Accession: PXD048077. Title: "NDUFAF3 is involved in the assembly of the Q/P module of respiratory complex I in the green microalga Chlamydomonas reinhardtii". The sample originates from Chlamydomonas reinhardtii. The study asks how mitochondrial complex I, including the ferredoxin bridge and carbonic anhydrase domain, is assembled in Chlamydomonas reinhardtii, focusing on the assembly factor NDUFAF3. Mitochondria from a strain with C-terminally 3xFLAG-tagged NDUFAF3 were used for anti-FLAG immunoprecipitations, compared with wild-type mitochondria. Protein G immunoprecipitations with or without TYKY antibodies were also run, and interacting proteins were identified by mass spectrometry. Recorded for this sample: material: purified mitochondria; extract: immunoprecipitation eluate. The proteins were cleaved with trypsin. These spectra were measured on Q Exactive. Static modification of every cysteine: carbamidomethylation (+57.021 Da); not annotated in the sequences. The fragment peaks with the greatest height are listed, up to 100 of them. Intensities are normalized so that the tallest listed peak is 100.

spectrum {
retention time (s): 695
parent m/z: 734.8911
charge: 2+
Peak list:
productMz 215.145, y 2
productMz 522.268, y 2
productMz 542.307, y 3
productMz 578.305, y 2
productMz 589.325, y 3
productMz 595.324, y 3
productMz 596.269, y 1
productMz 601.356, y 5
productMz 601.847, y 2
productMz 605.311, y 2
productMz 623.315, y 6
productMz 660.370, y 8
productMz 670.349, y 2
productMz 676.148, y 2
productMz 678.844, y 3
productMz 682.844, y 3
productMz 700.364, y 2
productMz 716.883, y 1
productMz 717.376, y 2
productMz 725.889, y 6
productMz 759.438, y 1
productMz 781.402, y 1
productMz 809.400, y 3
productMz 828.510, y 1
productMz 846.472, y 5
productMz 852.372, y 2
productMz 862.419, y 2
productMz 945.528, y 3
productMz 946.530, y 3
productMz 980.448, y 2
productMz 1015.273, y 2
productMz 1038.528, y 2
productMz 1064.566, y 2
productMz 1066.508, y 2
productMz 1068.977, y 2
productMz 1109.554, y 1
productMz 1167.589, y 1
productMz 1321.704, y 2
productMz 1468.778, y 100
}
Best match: LTGDHVSVADAAGKK [90%]
Mods: none | Formula: C62H105N19O22 | Monoisotopic mass: 1467.7682 Da | Explained intensity: 72% | Species: Chlamydomonas reinhardtii | Measured neutral mass: 1467.768 Da | Order not shown by the fragments: L1-H5, D10-A11, A12-K15
Annotated peaks: 589.325 [y6] | 660.370 [y7] | 759.438 [y8] | 846.472 [y9] | 945.528 [y10] | 623.315 [b6] | 809.400 [b8] | 1066.508 [b11] | 1064.566 [y11-H2O] | 605.311 [b6-H2O] | 725.889 [prec-H2O++] | 1468.778 [prec] | 946.530 [y10 M+1]